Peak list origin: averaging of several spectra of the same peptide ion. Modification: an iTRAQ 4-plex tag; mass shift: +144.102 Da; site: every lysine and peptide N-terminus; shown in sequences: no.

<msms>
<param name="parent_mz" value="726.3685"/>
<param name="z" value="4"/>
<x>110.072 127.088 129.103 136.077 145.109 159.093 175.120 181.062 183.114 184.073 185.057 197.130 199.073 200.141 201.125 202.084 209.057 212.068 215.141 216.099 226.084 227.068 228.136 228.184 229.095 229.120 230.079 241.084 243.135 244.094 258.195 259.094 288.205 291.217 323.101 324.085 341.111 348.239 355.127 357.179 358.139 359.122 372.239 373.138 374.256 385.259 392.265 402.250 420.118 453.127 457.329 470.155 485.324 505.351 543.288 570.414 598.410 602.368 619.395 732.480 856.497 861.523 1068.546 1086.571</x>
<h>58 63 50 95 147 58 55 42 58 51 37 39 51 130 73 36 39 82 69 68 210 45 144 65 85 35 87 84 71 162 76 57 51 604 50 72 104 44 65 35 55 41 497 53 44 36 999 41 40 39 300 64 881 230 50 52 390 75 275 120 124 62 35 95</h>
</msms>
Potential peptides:
1) LNILEENDLENENNNEELNITK, probability 99%
Calculated mass: 2901.4447 Da
Cleavages seen: 11 of 21
Peak identities: whole tag (145.109) | int IT-H2O (197.130) | int NI-CO (200.141) | int DL-CO (201.125) | int ND-CO (202.084) | int IT (215.141) | int EN-CO (216.099) | int EN-H2O (226.084) | int NI (228.136) | int NN (229.095) | int DL (229.120) | int ND (230.079) | int EE-H2O (241.084) | int LE (243.135) | int EN (244.094) | b1 (258.195) | int EE (259.094) | y1 (291.217) | int END-H2O (341.111) | int EEN-H2O (355.127) | int LEN (357.179) | int NEN (358.139) | int END (359.122) | b2 (372.239) | int EEN (373.138) | y2-H2O (374.256) | y2 (392.265) | a3 (457.329) | b3 (485.324) | y3 (505.351) | a4 (570.414) | b4 (598.410) | y4-NH3 (602.368) | y4 (619.395) | y5 (732.480) | b6 (856.497) | y6 (861.523) | b8-NH3 (1068.546)

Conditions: Origin (species): Plasmodium falciparum. Acquired with HCD fragmentation.